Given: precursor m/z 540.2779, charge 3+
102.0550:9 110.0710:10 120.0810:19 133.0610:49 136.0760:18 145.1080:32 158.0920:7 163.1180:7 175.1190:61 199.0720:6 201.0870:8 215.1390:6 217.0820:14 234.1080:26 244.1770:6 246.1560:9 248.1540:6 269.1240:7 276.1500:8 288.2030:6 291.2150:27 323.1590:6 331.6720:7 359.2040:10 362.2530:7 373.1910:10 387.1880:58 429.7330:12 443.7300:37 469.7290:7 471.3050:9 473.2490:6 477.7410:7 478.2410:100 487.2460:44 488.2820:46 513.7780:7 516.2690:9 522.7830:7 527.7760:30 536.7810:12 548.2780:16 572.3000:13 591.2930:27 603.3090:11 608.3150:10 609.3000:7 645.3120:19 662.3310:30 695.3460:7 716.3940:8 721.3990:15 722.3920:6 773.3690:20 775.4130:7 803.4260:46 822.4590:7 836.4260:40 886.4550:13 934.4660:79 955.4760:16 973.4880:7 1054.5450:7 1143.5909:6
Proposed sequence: (itraq4)-AYHEQLSVAEITN
Probability correct: 0.99
Could also be: none close
PTMs: an iTRAQ 4-plex tag on the N-terminus
Error: -0.1 ppm
Explained intensity: 48%
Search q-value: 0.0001
Residues whose order the peaks leave open: A1-H3, E10-I11
Peak annotations:
imm(E) 102.0550
imm(H) 110.0710
y1 133.0610
imm(Y) 136.0760
tag ion 145.1080
AE internal 201.0870
IT internal 215.1390
y2-NH3 217.0820
y2 234.1080
b4 2+ 323.1590
b5 2+ 387.1880
b6 2+ 443.7300
b7-H2O 2+ 478.2410
b7 2+ 487.2460
b3 516.2690
b8-H2O 2+ 527.7760
b8 2+ 536.7810
b9 2+ 572.3000
b4 645.3120
b5 773.3690
b6 886.4550
b7-H2O 955.4760
b7 973.4880
b8-H2O 1054.5450
b9 1143.5909

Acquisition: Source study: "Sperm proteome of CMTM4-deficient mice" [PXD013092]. Species: Mus musculus. Conditions of this sample: material: sperm; itraq mix: Cmtm4 knockout and wild type. Digestion of the proteins employed trypsin. Acquisition instrument: Q Exactive.